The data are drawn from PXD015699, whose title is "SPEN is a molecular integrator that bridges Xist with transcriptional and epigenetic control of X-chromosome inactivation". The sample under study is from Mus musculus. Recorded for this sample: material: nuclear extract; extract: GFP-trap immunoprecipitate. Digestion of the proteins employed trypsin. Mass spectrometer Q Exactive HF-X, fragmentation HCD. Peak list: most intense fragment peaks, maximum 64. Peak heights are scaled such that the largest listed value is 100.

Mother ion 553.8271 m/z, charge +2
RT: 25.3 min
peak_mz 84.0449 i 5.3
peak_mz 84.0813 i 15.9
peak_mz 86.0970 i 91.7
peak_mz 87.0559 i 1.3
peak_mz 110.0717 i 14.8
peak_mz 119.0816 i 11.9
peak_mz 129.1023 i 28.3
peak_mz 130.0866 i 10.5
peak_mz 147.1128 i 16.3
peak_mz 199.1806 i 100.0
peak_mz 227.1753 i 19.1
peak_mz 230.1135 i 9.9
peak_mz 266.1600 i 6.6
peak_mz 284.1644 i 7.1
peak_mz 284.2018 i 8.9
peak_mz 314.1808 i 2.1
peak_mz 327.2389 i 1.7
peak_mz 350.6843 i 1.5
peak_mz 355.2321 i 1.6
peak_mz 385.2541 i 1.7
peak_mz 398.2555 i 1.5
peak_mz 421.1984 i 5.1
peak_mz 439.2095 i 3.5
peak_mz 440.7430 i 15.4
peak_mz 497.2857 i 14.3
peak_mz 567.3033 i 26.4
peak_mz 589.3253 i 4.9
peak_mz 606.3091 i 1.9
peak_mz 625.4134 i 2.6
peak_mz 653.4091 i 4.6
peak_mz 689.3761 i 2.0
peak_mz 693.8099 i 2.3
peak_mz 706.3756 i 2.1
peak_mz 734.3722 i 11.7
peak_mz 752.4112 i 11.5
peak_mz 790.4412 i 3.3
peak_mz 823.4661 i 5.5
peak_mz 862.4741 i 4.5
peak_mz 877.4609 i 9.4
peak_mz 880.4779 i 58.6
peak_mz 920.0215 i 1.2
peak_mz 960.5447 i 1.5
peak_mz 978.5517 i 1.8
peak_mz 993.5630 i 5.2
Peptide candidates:
* IIGAGKPWHK (confident, 99%)
Elemental formula: C53H83N15O11
Theoretical neutral mass: 1105.6396 Da
Matched intensity: 78%
Backbone bonds with an ion: 5 of 9
Measured neutral mass: 1105.640 Da
Stretches of unproven order: G3-A4, G5-K6, P7-H9
Peak labels: 84.0813 -> imm K-NH3 | 86.0970 -> imm L/I | 110.0717 -> imm H | 129.1023 -> y_1-H2O | 130.0866 -> y_1-NH3 | 147.1128 -> y_1 | 199.1806 -> a_2 | 227.1753 -> b_2 | 266.1600 -> y_2-H2O | 314.1808 -> internal GAGK | 327.2389 -> a_4 | 355.2321 -> b_4 | 421.1984 -> internal PWH | 440.7430 -> y_8++ | 497.2857 -> y_9++ | 567.3033 -> y_4 | 880.4779 -> y_8 | 960.5447 -> b_9 | 993.5630 -> y_9